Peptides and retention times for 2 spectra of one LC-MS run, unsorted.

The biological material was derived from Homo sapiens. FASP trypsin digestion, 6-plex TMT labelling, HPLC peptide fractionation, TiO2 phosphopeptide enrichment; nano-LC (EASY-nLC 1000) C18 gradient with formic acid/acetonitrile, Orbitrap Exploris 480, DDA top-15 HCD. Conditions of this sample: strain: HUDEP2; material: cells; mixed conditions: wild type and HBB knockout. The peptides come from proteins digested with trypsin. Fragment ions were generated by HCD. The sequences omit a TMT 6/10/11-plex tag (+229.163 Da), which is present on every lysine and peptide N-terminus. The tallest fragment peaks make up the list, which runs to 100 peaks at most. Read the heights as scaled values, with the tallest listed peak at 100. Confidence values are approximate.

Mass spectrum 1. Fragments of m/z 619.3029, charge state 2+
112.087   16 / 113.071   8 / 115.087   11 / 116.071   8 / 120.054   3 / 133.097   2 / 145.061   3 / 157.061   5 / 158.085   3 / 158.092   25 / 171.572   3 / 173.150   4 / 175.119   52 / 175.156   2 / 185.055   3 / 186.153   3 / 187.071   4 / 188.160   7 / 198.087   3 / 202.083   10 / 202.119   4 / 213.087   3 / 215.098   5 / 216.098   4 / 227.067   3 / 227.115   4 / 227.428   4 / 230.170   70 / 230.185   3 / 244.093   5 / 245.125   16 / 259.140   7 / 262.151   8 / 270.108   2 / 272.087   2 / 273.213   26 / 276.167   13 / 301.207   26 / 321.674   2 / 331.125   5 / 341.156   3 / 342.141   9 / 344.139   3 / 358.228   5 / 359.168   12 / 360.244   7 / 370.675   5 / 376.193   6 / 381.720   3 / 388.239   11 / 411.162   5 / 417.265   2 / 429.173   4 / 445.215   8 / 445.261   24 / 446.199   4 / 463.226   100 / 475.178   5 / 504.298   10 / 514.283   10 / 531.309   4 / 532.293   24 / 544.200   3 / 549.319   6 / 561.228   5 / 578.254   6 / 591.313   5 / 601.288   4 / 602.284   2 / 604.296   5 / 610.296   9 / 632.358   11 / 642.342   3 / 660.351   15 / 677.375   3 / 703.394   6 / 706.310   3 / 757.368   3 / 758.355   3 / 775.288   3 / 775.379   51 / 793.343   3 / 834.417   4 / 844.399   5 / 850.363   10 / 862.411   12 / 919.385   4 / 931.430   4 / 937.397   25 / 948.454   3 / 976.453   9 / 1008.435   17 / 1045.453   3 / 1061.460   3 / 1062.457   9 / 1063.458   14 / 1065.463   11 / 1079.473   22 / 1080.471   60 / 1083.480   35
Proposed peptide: ASGSQDSNSR 99%
Annotation:
- imm(R-NH3), 112.087
- internal-SG, 145.061
- y1-NH3, 158.092
- y1, 175.119
- internal-SQ-H2O, 198.087
- internal-SN, 202.083
- internal-SQ, 216.098
- intact tag, 230.170
- internal-QD, 244.093
- y2-NH3, 245.125
- y2, 262.151
- a1, 273.213
- b1, 301.207
- internal-SQD, 331.125
- y3-NH3, 359.168
- a2, 360.244
- y3, 376.193
- b2, 388.239
- a3, 417.265
- y4-H2O, 445.215
- b3, 445.261
- y4-NH3, 446.199
- y4, 463.226
- a4, 504.298
- b4-H2O, 514.283
- b4, 532.293
- y5-NH3, 561.228
- y5, 578.254
- precursor-H2O^2, 610.296
- a5, 632.358
- b5-H2O, 642.342
- b5, 660.351
- y6, 706.310
- b6-H2O, 757.368
- b6-NH3, 758.355
- b6, 775.379
- y7, 793.343
- a7, 834.417
- b7-H2O, 844.399
- y8, 850.363
- b7, 862.411
- y9-H2O, 919.385
- y9, 937.397
- a8, 948.454
- b8, 976.453
Elution time: 10.9 minutes

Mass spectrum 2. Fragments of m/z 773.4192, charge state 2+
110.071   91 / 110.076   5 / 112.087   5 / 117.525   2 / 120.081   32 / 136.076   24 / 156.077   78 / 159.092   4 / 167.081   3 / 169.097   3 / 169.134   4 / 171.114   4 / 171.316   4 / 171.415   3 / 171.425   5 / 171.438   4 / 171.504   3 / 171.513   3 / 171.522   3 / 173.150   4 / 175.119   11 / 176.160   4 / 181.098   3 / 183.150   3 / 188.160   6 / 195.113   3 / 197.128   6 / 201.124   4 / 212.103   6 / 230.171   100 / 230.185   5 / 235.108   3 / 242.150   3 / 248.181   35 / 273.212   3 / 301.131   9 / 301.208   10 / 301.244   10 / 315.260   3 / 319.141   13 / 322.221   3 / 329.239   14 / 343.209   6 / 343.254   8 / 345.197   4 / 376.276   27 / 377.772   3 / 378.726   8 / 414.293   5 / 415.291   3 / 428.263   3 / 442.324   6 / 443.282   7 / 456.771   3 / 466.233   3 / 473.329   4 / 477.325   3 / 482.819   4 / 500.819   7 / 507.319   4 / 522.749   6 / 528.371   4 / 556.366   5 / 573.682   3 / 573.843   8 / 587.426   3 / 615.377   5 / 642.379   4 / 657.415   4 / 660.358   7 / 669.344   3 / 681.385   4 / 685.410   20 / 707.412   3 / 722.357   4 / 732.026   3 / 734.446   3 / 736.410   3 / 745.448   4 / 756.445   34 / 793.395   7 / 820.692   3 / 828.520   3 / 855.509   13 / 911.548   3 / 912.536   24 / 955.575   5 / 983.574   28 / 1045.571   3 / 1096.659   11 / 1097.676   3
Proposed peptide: VLNEAVGALMYH 99%
Annotation:
- imm(H), 110.071
- imm(Y), 136.076
- y1, 156.077
- internal-AV, 171.114
- intact tag, 230.171
- internal-GAL, 242.150
- y2-H2O, 301.131
- a1, 301.244
- y2, 319.141
- b1, 329.239
- b2, 442.324
- a3, 528.371
- b3, 556.366
- a4, 657.415
- b4, 685.410
- b5, 756.445
- b6, 855.509
- b7, 912.536
- a8, 955.575
- b8, 983.574
- b9, 1096.659
Elution time: 108.1 minutes